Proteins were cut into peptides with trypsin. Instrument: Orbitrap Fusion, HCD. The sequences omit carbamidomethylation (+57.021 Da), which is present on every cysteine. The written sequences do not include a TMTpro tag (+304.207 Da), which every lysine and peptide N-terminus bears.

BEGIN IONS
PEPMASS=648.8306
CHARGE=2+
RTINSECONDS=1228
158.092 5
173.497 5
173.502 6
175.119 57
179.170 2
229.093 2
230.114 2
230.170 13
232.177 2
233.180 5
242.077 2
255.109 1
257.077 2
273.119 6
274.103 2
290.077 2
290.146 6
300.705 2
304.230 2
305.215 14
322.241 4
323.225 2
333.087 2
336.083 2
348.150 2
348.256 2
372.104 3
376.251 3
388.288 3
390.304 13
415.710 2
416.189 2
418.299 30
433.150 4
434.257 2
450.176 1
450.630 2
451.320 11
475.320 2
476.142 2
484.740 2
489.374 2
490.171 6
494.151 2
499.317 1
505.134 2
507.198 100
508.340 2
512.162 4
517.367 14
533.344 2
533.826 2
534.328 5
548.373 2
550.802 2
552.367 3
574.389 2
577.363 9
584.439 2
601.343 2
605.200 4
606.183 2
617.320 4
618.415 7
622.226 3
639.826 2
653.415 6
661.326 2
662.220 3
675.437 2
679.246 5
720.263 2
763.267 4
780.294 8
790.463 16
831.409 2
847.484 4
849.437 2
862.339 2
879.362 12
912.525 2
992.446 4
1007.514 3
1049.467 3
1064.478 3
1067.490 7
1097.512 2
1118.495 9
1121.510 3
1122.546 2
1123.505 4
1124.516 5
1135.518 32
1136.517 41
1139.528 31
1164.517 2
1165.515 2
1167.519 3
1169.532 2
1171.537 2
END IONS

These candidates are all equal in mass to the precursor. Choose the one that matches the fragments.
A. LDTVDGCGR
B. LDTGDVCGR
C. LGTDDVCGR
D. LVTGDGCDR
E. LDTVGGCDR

Answer: D
Looking at matched b and y ions, we get 4 for A, 4 for B, 5 for C, 16 for D and 10 for E.

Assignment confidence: 0.99
Ion assignments:
158.092	y1-NH3
175.119	y1
273.119	y2-NH3
274.103	internal-TGD
290.146	y2
305.215	intact tag
333.087	internal-DGC
390.304	a1
418.299	b1
433.150	y3-NH3
450.176	y3
489.374	a2
490.171	y4-NH3
507.198	y4
517.367	b2
605.200	y5-NH3
618.415	b3
622.226	y5
639.826	parent-H2O++
662.220	y6-NH3
675.437	b4
679.246	y6
763.267	y7-NH3
780.294	y7
790.463	b5
847.484	b6
862.339	y8-NH3
879.362	y8
1007.514	b7
1122.546	b8